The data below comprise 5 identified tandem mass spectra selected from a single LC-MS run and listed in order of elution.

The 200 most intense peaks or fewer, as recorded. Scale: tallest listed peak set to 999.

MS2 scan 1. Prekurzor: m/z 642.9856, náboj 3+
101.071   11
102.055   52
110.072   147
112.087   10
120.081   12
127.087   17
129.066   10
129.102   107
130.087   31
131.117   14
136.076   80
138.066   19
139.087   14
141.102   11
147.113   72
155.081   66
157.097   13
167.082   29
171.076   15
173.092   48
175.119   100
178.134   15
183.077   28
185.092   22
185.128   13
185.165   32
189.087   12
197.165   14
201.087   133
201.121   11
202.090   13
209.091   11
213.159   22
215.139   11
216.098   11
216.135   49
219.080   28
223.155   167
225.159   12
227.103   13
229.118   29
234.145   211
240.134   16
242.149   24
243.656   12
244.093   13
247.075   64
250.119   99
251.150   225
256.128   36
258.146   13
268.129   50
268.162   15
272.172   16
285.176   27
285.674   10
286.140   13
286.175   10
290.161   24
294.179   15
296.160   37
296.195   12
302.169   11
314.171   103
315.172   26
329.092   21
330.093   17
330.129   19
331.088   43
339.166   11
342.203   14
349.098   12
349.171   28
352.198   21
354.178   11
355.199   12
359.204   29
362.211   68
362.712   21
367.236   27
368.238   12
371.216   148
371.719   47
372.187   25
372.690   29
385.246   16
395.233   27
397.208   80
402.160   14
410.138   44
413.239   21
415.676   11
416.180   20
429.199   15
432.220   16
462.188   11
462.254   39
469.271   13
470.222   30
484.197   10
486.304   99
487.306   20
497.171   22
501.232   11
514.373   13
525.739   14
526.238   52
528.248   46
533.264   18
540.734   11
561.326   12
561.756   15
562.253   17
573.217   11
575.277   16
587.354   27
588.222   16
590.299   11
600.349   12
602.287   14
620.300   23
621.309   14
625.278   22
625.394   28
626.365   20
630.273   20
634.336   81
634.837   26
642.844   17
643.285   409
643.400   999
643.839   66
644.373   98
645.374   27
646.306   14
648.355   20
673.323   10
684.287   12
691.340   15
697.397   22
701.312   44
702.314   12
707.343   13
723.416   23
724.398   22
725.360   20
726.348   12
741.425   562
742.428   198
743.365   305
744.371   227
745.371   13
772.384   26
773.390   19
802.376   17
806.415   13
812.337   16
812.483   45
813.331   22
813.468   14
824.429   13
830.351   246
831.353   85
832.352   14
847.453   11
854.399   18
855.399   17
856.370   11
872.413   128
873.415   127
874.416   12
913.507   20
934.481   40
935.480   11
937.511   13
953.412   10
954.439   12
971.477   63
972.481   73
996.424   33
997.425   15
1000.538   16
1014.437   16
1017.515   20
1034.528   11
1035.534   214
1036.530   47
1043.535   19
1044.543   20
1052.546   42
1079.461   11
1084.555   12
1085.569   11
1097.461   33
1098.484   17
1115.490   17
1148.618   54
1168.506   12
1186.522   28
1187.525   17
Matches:
- KENEEAEPSTAPGTPTLR (very strong, 99%)
Precursor error: +1.0 ppm
Matched intensity: 26%
Bond coverage: 13 of 17
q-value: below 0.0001
Peaks accounted for: y1 (175.119) | y4 (486.304) | y4^2 (243.656) | y5 (587.354) | y5^2 (294.179) | y7 (741.425) | y7^2 (371.216) | y9 (913.507) | y10 (1000.538) | b2 (258.146) | b3 (372.187) | b4 (501.232) | b5 (630.273) | b6 (701.312) | b7 (830.351) | b7^2 (415.676) | b9 (1014.437) | b10 (1115.490) | b11 (1186.522) | y4-17 (469.271) | y5-18^2 (285.176) | y6-18 (626.365) | y7-18 (723.416) | y7-17 (724.398) | y7-18^2 (362.211) | b2-18 (240.134) | b3-18 (354.178) | b6-17 (684.287) | b7-18 (812.337) | b7-17 (813.331) | b9-18 (996.424) | b11-18 (1168.506) | int PGT (256.128) | int PST-18 (268.129) | int PST (286.140) | int EEA (330.129) | int TPTL (413.239) | imm E (102.055) | imm R-17 (112.087) | y5-18^2+i (285.674) | y7-18^2+i (362.712) | y7^2+i (371.719) | y4+i (487.306) | b6+i (702.314) | y7+i (742.428) | b7+i (831.353) | b7+2i (832.352) | b9-18+i (997.425) | b11+i (1187.525)
Likely also present: HLTSAQSVLDSK (2+), giving y1 (147.113) | y2 (234.145) | b2 (251.150) | y3 (349.171) | b3 (352.198) | y4 (462.254) | y5 (561.326) | y6 (648.355) | b7 (725.360) | b8 (824.429) | y8 (847.453) | y9 (934.481) | b9 (937.511) | y10 (1035.534) | y11 (1148.618)

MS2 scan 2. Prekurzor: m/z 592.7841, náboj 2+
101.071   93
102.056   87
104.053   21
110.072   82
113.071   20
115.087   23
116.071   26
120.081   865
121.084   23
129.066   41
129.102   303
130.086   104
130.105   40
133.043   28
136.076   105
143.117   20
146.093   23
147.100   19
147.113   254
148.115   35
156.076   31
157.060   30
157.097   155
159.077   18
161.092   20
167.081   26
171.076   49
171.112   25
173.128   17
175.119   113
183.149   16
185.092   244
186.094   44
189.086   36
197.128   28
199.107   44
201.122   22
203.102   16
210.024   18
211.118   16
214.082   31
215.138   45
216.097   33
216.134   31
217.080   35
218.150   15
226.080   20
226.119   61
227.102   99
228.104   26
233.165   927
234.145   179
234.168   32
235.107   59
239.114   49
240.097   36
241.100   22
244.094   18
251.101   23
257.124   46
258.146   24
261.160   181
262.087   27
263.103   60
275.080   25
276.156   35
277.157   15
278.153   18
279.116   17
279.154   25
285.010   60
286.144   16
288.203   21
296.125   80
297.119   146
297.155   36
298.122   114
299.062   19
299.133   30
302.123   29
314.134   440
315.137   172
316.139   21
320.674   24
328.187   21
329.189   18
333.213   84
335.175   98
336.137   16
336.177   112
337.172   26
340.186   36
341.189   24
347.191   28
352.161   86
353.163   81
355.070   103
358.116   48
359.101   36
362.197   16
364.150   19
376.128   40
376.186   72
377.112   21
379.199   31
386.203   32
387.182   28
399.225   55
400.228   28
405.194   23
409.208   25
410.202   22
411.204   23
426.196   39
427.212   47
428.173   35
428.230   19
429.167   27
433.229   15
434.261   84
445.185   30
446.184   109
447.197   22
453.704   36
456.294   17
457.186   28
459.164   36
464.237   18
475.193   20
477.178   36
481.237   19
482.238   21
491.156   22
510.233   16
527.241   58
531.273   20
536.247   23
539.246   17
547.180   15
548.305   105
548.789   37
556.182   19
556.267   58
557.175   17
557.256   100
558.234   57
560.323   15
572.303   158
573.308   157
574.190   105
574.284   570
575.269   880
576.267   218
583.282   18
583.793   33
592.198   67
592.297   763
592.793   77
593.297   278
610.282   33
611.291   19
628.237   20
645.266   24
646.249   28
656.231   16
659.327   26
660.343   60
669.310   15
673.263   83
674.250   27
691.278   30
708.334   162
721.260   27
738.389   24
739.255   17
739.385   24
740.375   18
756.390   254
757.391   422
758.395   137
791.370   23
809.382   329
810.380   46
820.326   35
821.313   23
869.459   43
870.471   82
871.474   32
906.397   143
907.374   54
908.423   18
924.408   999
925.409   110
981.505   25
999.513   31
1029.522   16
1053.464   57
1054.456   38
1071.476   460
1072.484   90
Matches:
- IFDTC[Carbamidomethyl]NTVSK (very strong, 99%)
Precursor error: -0.6 ppm
Matched intensity: 40%
Bond coverage: 9 of 9
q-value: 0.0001
Peaks accounted for: y1 (147.113) | y2 (234.145) | y3 (333.213) | y4 (434.261) | y5 (548.305) | y6 (708.334) | y7 (809.382) | y7^2 (405.194) | y8 (924.408) | y9 (1071.476) | y9^2 (536.247) | b2 (261.160) | b3 (376.186) | y1-18 (129.102) | y1-17 (130.086) | y2-18 (216.134) | y5-17 (531.273) | y7-18 (791.370) | y8-18 (906.397) | y8-17 (907.374) | y8-18^2 (453.704) | y9-18 (1053.464) | y9-18^2 (527.241) | a2 (233.165) | int TV-28 (173.128) | int DT-28 (189.086) | int TV (201.122) | int NT (216.097) | int DT (217.080) | int FD-28 (235.107) | int TC[Carbamidomethyl] (262.087) | int FD (263.103) | int C[Carbamidomethyl]N (275.080) | int TC[Carbamidomethyl]N-18 (358.116) | int DTC[Carbamidomethyl]-18 (359.101) | int FDT (364.150) | int TC[Carbamidomethyl]N (376.128) | int DTC[Carbamidomethyl] (377.112) | int C[Carbamidomethyl]NTV (475.193) | int TC[Carbamidomethyl]NT (477.178) | int DTC[Carbamidomethyl]N (491.156) | imm F (120.081) | imm C(cam) (133.043) | imm F+i (121.084) | y1-18+i (130.105) | y1+i (148.115) | a2+i (234.168) | y7+i (810.380) | y8+i (925.409) | y9+i (1072.484)
Likely also present: SPELPSPQAEK (2+), giving b2 (185.092) | y2 (276.156) | b3 (314.134) | y3 (347.191) | y5 (572.303) | y7 (756.390)

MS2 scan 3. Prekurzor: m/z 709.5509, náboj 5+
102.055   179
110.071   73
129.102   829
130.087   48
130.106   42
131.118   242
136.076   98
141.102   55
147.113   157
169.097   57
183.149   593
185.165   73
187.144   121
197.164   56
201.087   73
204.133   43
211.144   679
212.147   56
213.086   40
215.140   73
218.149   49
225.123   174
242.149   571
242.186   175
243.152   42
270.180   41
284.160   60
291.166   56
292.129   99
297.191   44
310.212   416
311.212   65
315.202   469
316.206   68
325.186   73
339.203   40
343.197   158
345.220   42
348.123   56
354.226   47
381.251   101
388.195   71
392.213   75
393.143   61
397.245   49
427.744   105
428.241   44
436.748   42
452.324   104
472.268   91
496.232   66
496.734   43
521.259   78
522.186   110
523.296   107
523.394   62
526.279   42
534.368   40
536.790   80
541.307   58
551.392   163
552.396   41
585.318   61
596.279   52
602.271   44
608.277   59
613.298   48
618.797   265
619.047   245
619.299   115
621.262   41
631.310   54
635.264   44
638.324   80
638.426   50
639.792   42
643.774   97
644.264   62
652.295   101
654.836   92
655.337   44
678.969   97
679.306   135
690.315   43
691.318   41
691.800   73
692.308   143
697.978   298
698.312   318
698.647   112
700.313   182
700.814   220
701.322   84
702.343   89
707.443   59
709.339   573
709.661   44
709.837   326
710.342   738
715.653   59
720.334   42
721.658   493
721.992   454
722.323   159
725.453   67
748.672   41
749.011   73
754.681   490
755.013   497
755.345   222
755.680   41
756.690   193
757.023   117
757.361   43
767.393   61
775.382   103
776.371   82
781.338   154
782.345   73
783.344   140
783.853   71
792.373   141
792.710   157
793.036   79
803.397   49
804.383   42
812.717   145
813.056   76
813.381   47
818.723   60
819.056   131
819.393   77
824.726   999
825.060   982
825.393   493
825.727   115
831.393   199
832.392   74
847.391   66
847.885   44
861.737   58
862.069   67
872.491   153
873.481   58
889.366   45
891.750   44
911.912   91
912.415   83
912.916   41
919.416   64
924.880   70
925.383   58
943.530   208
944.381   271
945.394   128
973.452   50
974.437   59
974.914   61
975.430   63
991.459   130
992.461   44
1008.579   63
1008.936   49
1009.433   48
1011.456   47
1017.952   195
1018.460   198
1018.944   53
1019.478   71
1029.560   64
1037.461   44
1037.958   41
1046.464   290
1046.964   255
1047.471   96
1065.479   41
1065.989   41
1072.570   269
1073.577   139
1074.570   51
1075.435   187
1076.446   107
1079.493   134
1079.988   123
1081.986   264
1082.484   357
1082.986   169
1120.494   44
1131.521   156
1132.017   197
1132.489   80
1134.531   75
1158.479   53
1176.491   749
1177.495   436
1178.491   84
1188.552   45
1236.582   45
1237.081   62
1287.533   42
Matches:
- KIPIVSSM[Oxidation]AEPLVAGPDEKGETSAESEHDAHPAK (very strong, 99%)
Precursor error: -0.5 ppm
Matched intensity: 53%
Bond coverage: 27 of 33
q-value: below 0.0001
Peaks accounted for: y1 (147.113) | y2 (218.149) | y3 (315.202) | y5 (523.296) | y6 (638.324) | y7 (775.382) | y7^2 (388.195) | y9 (991.459) | y9^2 (496.232) | y10 (1120.494) | y11^2 (596.279) | y12^2 (639.792) | y13^2 (690.315) | y15^2 (783.344) | y16^2 (847.391) | y17^2 (911.912) | y17^3 (608.277) | y19^2 (1017.952) | y19^3 (678.969) | y20^2 (1046.464) | y20^3 (697.978) | y21^2 (1081.986) | y21^3 (721.658) | y22^2 (1131.521) | y22^3 (754.681) | y23^3 (792.373) | y24^2 (1236.582) | y24^3 (824.726) | b2 (242.186) | b4 (452.324) | b5 (551.392) | b6 (638.426) | b7 (725.453) | b8 (872.491) | b8^2 (436.748) | b9 (943.530) | b9^2 (472.268) | b10 (1072.570) | b10^2 (536.790) | b11^2 (585.318) | y1-18 (129.102) | y1-17 (130.087) | y3-18 (297.191) | y9-18 (973.452) | y9-17 (974.437) | y19-18^2 (1008.936) | y20-18^2 (1037.461) | b5-17 (534.368) | b7-18 (707.443) | b7-18^2 (354.226) | b8-18^2 (427.744) | a5 (523.394) | int PIV (310.212) | int VAGP (325.186) | int M[Oxidation]AE (348.123) | int PLVA (381.251) | int SSM[Oxidation]A (393.143) | int PIVS (397.245) | int PIVSSM[Oxidation] (631.310) | imm E (102.055) | imm H (110.071) | y1-18+i (130.106) | int PIV+i (311.212) | y3+i (316.206) | b8-18^2+i (428.241) | y9^2+i (496.734) | b5+i (552.396) | y19^3+i (679.306) | y20^3+i (698.312) | y20^3+2i (698.647) | y21^3+i (721.992) | y21^3+2i (722.323) | y22^3+i (755.013) | y22^3+2i (755.345) | y22^3+3i (755.680) | y15^2+i (783.853) | y23^3+i (792.710) | y24^3+i (825.060) | y24^3+2i (825.393) | y24^3+3i (825.727) | y17^2+i (912.415) | y17^2+2i (912.916) | y9+i (992.461) | y19-18^2+i (1009.433) | y19^2+i (1018.460) | y20-18^2+i (1037.958) | y20^2+i (1046.964) | y20^2+2i (1047.471) | b10+i (1073.577) | y21^2+i (1082.484) | y21^2+2i (1082.986) | y22^2+i (1132.017) | y24^2+i (1237.081)
Likely also present: LQTMYEMETSGK (2+), giving y2 (204.133) | b2 (242.149) | y3 (291.166) | b3 (343.197) | y4 (392.213) | y5 (521.259) | y6 (652.295) | y7 (781.338) | y10 (1176.491)

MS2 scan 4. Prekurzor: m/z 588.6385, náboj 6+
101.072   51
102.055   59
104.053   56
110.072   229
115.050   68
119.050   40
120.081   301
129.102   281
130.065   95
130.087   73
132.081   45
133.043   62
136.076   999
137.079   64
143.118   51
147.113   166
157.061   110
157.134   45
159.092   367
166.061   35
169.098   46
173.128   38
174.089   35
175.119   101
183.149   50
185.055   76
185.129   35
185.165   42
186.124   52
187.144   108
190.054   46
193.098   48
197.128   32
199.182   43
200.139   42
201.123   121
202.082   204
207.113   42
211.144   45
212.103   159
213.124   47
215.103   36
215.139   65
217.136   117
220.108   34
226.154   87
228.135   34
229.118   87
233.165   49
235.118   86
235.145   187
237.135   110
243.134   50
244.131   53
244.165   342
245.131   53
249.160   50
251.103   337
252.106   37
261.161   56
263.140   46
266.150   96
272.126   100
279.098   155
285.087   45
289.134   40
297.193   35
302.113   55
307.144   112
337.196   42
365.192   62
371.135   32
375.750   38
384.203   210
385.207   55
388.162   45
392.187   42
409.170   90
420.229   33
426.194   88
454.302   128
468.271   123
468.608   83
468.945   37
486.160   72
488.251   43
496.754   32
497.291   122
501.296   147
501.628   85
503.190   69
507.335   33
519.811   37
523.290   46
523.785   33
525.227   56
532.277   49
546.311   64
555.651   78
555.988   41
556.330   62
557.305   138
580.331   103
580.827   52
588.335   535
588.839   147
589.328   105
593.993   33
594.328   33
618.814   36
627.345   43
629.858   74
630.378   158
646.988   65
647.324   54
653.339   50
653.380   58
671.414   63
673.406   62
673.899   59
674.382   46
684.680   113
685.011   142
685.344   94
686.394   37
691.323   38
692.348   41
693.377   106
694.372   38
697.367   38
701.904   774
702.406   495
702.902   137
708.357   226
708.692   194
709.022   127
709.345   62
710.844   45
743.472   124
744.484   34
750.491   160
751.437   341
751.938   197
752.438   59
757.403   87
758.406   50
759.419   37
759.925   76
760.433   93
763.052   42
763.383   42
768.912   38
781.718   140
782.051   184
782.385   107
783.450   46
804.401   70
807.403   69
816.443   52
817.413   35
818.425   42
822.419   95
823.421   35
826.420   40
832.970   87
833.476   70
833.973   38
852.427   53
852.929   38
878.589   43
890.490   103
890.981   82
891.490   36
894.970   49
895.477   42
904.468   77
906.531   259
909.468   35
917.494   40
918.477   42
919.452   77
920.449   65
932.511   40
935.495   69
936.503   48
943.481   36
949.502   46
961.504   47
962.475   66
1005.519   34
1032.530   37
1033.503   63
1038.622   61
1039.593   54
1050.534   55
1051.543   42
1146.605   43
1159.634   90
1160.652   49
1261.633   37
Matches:
- SNWDLEFPHPTLPNVDYVGGLHC[Carbamidomethyl]KPAKPLPK (strong, 90%)
Precursor error: +0.2 ppm
Matched intensity: 49%
Bond coverage: 13 of 30
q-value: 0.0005
Peaks accounted for: y1 (147.113) | y2 (244.165) | y4 (454.302) | y7 (750.491) | y7^2 (375.750) | y8 (878.589) | y9 (1038.622) | y9^2 (519.811) | y13^2 (701.904) | y13^3 (468.271) | y14^2 (751.437) | y14^3 (501.296) | y15^2 (832.970) | y15^3 (555.651) | y16^2 (890.490) | y16^3 (593.993) | b2 (202.082) | b3 (388.162) | b4 (503.190) | y1-18 (129.102) | y1-17 (130.087) | y2-18 (226.154) | b2-17 (185.055) | b3-17 (371.135) | b4-17 (486.160) | a2 (174.089) | int GG (115.050) | int PA (169.098) | int LP-28 (183.149) | int TL-28 (187.144) | int TL-18 (197.128) | int AK (200.139) | int DL-28 (201.123) | int LP (211.144) | int PN (212.103) | int VD (215.103) | int TL (215.139) | int GGL (228.135) | int DL (229.118) | int PH (235.118) | int YV-28 (235.145) | int LE (243.134) | int DY-28 (251.103) | int YV (263.140) | int DY (279.098) | int C[Carbamidomethyl]K (289.134) | int KPA (297.193) | int WD (302.113) | int GGLH (365.192) | int HC[Carbamidomethyl]K (426.194) | int PTLPN (523.290) | imm E (102.055) | imm H (110.072) | imm F (120.081) | imm C(cam) (133.043) | imm Y (136.076) | imm W (159.092) | imm Y+i (137.079) | int DY-28+i (252.106) | y13^3+i (468.608) | y13^3+2i (468.945) | y14^3+i (501.628) | y15^3+i (555.988) | y16^3+i (594.328) | y13^2+i (702.406) | y13^2+2i (702.902) | y14^2+i (751.938) | y14^2+2i (752.438) | y15^2+i (833.476) | y15^2+2i (833.973)

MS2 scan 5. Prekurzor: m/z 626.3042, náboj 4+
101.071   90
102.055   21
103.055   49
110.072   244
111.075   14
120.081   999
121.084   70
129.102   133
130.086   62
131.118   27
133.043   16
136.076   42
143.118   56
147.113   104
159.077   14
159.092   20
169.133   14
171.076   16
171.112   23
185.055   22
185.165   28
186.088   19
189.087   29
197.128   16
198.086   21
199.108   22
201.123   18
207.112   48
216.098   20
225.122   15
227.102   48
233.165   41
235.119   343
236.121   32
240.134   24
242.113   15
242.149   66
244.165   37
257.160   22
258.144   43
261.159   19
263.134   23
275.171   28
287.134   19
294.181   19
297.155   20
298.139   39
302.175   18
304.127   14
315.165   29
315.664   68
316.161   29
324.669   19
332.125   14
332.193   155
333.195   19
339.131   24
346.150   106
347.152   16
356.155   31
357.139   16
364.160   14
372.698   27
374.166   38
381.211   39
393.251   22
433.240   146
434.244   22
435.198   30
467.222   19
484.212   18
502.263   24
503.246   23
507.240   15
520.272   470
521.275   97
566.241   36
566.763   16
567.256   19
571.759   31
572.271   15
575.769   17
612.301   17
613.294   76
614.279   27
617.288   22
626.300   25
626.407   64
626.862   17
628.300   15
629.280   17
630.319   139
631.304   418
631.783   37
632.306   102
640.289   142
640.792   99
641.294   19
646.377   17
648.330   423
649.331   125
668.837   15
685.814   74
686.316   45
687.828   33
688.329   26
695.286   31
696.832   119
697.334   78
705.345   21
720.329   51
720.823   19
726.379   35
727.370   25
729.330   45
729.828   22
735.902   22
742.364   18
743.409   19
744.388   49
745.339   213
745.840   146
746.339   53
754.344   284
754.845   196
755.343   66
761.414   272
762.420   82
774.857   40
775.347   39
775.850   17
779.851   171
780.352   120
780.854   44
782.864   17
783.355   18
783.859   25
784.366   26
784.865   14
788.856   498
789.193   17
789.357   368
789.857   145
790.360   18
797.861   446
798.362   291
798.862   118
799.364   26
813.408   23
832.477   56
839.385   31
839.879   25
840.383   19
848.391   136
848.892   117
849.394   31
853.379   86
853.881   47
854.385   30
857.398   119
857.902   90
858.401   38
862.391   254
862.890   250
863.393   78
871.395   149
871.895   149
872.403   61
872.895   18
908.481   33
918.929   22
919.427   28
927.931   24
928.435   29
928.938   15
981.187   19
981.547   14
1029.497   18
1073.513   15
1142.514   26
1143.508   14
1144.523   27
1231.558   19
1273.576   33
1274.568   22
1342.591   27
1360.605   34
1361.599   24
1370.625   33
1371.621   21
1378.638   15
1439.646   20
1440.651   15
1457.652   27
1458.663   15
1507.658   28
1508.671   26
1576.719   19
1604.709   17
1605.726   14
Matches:
- HPEAMEALRDEIDSFLQSTGQK (very strong, 99%)
Precursor error: +0.8 ppm
Matched intensity: 75%
Bond coverage: 17 of 21
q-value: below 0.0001
Peaks accounted for: y1 (147.113) | y2 (275.171) | y3 (332.193) | y4 (433.240) | y5 (520.272) | y6 (648.330) | y6^2 (324.669) | y7 (761.414) | y7^2 (381.211) | y8 (908.481) | b2 (235.119) | b3 (364.160) | b4 (435.198) | b5 (566.241) | b6 (695.286) | b10^2 (575.769) | b11^2 (640.289) | b12^2 (696.832) | b13^2 (754.344) | b14^2 (797.861) | b15^2 (871.395) | b16^2 (927.931) | y1-18 (129.102) | y1-17 (130.086) | y2-18 (257.160) | y2-17 (258.144) | y3-17 (315.165) | y5-18 (502.263) | y5-17 (503.246) | y6-18 (630.319) | y6-17 (631.304) | y6-18^2 (315.664) | y7-18 (743.409) | y7-17 (744.388) | y7-17^2 (372.698) | b3-18 (346.150) | b10-18^2 (566.763) | b10-17^2 (567.256) | b11-17^2 (631.783) | b12-18^2 (687.828) | b13-18^2 (745.339) | b14-18^2 (788.856) | b15-18^2 (862.391) | b16-18^2 (918.929) | b16-17^2 (919.427) | prec^4 (626.300) | int TG (159.077) | int ST-18 (171.076) | int GQ (186.088) | int ST (189.087) | int QS-18 (198.086) | int PE-28 (199.108) | int QS (216.098) | int PE (227.102) | int FL-28 (233.165) | int LQ (242.149) | int FL (261.159) | int TGQ (287.134) | int PEA (298.139) | int EAM (332.125) | int QSTG (374.166) | imm Q (101.071) | imm E (102.055) | imm H (110.072) | imm F (120.081) | imm H+i (111.075) | imm F+i (121.084) | b2+i (236.121) | y3+i (333.195) | b3-18+i (347.152) | y4+i (434.244) | y5+i (521.275) | y6-17+i (632.306) | b11^2+i (640.792) | b11^2+2i (641.294) | y6+i (649.331) | b12-18^2+i (688.329) | b12^2+i (697.334) | b13-18^2+i (745.840) | b13-18^2+2i (746.339) | b13^2+i (754.845) | b13^2+2i (755.343) | y7+i (762.420) | b14-18^2+i (789.357) | b14-18^2+2i (789.857) | b14-18^2+3i (790.360) | b14^2+i (798.362) | b14^2+2i (798.862) | b14^2+3i (799.364) | b15-18^2+i (862.890) | b15-18^2+2i (863.393) | b15^2+i (871.895) | b15^2+2i (872.403) | b16^2+i (928.435) | b16^2+2i (928.938)

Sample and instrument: Sample source (organism): Mus musculus. Conditions of this sample: genotype: wild type; material: kidney; extract: integral membrane fraction (carbonate-extracted); time: adult. Proteins were digested with trypsin.